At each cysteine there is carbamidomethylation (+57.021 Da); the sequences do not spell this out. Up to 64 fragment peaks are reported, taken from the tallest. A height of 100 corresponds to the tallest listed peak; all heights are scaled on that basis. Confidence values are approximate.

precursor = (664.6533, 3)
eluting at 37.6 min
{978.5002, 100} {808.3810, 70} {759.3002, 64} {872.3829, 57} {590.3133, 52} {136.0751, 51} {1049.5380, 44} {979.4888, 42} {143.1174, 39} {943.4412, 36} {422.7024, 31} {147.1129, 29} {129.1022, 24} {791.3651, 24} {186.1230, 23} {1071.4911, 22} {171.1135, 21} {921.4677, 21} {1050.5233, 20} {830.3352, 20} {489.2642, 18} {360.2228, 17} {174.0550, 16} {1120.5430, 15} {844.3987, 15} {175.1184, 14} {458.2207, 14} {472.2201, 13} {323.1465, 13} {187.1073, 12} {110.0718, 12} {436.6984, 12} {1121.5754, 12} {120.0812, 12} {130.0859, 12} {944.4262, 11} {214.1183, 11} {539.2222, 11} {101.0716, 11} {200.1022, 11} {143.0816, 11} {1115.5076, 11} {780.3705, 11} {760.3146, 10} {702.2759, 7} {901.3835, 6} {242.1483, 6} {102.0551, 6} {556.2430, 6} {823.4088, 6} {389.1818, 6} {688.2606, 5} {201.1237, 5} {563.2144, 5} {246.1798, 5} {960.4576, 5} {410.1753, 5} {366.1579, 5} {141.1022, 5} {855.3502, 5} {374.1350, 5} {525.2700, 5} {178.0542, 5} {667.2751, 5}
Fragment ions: 147.1129 [y1] | 246.1798 [y2] | 360.2228 [y3] | 489.2642 [y4] | 590.3133 [y5] | 808.3810 [y6] | 921.4677 [y7] | 978.5002 [y8] | 1049.5380 [y9] | 525.2700 [y9++] | 1120.5430 [y10] | 323.1465 [b3] | 410.1753 [b4] | 539.2222 [b5] | 702.2759 [b6] | 759.3002 [b7] | 872.3829 [b8] | 436.6984 [b8++] | 943.4412 [b9] | 472.2201 [b9++] | 1071.4911 [b11] | 129.1022 [y1-H2O] | 130.0859 [y1-NH3] | 791.3651 [y6-NH3] | 855.3502 [b8-NH3] | 844.3987 [a8] | 143.0816 [internal-AA] | 143.1174 [internal-GL-CO] | 171.1135 [internal-GL] | 186.1230 [internal-NV-CO] | 200.1022 [internal-AAG] | 214.1183 [internal-NV] | 242.1483 [internal-GLA] | 389.1818 [internal-GLW[Dioxidation]] | 102.0551 [imm. E] | 110.0718 [imm. H] | 136.0751 [imm. Y]
Likeliest peptide: ANHSEYGLAAGLW[Dioxidation]TENVK (probable)
Formula: C87H130N24O30
Precursor mass error: -0.2 ppm
Explained intensity: 74%
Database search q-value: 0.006
Protein: Putative aldehyde dehydrogenase DhaS (dhaS, O34660)
Position in protein: 418-435
Species: Bacillus subtilis
Precursor neutral mass: 1990.938 Da

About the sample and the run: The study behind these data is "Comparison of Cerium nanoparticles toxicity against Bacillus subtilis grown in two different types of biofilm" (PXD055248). The sample was taken from Bacillus subtilis. The study compares the proteome of Bacillus subtilis grown in two biofilm modes, pellicle biofilm and swarming, and the bacterial response to cerium oxide and SiO2 nanoparticles at high and low concentrations in each mode. Shotgun proteomics was used to find differences linked to growth mode, such as sporulation, and to nanoparticle exposure, such as iron homeostasis. Experimental condition: strain: NCIB3610. The proteins were cleaved with trypsin. The experiment used Q Exactive as its mass spectrometer.